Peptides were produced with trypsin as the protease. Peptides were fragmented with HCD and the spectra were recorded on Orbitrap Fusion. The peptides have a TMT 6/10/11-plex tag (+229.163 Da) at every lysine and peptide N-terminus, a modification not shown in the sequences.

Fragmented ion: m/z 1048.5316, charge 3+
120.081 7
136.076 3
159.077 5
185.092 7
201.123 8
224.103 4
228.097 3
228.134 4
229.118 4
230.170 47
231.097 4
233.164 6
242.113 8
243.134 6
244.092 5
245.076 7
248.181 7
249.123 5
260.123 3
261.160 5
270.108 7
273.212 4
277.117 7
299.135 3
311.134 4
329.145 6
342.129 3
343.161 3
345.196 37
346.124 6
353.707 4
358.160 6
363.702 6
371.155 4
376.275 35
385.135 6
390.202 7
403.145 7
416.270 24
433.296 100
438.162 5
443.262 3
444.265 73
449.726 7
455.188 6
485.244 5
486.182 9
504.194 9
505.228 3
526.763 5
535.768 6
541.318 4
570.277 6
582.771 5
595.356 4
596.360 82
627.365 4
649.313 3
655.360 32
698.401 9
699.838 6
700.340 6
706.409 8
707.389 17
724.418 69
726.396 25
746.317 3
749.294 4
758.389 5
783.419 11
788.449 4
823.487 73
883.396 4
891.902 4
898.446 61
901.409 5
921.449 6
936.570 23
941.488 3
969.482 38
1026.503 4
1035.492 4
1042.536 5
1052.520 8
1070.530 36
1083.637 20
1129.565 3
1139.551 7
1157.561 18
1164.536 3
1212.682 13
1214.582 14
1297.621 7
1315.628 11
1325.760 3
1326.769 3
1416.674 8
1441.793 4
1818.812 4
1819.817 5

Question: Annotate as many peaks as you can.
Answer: immonium F 120.08, immonium Y 136.08, int(GT) 159.08, int(DI-CO) 201.12, int(VQ) 228.13, int(DI) 229.12, tag ion 230.17, int(TE) 231.10, int(FI-CO) 233.16, int(ATS-H2O) 242.11, int(IE) 243.13, int(AGD) 244.09, int(ED) 245.08, int(EF-CO) 249.12, int(ATS) 260.12, int(FI) 261.16, int(EF) 277.12, b1 345.20, int(TED) 346.12, int(EDI) 358.16, y1 376.28, int(IEF) 390.20, int(GTED) 403.15, a2 416.27, y2 433.30, b2 444.27, int(PNAGD) 455.19, int(DIEF) 505.23, b3 541.32, y3 596.36, a4 627.37, b4 655.36, a5 698.40, y4-H2O 706.41, y4-NH3 707.39, y4 724.42, b5 726.40, b6 783.42, y5 823.49, b7 898.45, y6 936.57, a8 941.49, b8 969.48, a9 1042.54, b9-H2O 1052.52, b9 1070.53, y7 1083.64, a10 1129.57, b10-H2O 1139.55, b10 1157.56, y8 1212.68, b11 1214.58, b12-H2O 1297.62, b12 1315.63, y9 1325.76, y9 M+1 1326.77, b13 1416.67, b17 1818.81, b17 M+1 1819.82

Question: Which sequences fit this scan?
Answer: DVPNAGDATSGTTGTEDIEFIVQYGK, 99%

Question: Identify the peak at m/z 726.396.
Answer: That's b5 at m/z 726.396, in other words the first 5 residues (DVPNA), charge 1+.

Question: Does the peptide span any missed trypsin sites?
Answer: It has none.

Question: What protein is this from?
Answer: Uncharacterized protein, isoform B (CT39634, Q7KUK9), residues 838 to 863.

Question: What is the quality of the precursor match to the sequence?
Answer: The error is +0.6 ppm, given a calculated m/z of 1048.5310.